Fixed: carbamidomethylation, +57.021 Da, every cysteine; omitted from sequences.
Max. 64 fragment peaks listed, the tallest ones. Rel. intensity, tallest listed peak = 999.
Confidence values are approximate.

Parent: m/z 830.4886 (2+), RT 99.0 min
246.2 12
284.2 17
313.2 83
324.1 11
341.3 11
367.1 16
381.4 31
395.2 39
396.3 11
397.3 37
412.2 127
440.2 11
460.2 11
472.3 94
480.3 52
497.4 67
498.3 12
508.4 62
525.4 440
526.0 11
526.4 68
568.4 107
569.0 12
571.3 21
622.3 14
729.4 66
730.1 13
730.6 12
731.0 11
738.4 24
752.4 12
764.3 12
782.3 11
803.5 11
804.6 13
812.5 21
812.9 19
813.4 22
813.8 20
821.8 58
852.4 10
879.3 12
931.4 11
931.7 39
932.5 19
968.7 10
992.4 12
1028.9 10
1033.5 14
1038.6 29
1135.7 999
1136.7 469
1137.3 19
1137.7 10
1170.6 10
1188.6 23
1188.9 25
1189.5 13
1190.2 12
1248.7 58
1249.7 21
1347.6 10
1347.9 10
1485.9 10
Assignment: ALQVLPPLVGTVPEAR [high]
Molecular formula: C76H130N20O21
Theoretical neutral mass: 1658.9719 Da
Matched intensity: 79%
Backbone bonds with an ion: 10 of 15
Source protein: Intraflagellar transport protein 56 (AB1Y20_019017, A0AB34JSZ3)
Location: 296-311
Taxon: Prymnesium parvum
What each peak is:
mz,ion
246.2,y2 +AR
472.3,y4 +PE
571.3,y5 +V
729.4,y7 +GT
1038.6,y10 +PLV
1135.7,y11 +P
568.4,y11++
1248.7,y12 +L
738.4,y14++ +QV
313.2,b3 +ALQ
412.2,b4 +V
525.4,b5 +L
931.7,b9
1188.9,b12 +GTV
1485.9,b15 +PEA
395.2,b4-NH3
508.4,b5-NH3
497.4,a5
396.3,b4-NH3 M+1
932.5,b9 M+1
1136.7,y11 M+1
1249.7,y12 M+1

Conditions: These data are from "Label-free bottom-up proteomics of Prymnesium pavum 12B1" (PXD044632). The sample analysed here came from Prymnesium parvum. Proteins were cut into peptides with trypsin. Mass spectrometer Orbitrap Fusion, fragmentation CID. Fragment masses are of low resolution, good to about 0.5 m/z.